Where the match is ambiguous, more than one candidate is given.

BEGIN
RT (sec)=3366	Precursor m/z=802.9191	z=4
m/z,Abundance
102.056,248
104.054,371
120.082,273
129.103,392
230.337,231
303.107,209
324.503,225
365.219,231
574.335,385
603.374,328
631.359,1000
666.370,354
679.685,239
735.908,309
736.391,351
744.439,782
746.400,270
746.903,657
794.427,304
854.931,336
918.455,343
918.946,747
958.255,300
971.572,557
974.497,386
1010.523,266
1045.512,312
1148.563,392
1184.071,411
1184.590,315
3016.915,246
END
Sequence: RLPHVPDGAFIQMEDEIASMGAVIGASLAGR
Match confidence: toss-up
Close rivals: none
Measured neutral mass: 3207.647 Da
Fragment assignments: 102.056: imm. E | 104.054: imm. M | 120.082: imm. F | 574.335: y6 | 603.374: b5 | 631.359: y7 | 666.370: b12++ | 744.439: y8 | 918.455: b16++ | 971.572: y11 | 1010.523: b18++ | 1045.512: b19-NH3++

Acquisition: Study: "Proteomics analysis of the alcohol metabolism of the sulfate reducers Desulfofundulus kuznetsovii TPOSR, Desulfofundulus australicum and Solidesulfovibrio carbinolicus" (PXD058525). Sample details: material: cells; genotype: wild type; treatment: electron donor: methanol; dose: 20 mM; medium: sulfate basal medium with cobalt and vitamin B12; time: mid-exponential phase. Digestion was done with trypsin. Instrument: Orbitrap Exploris 480, HCD.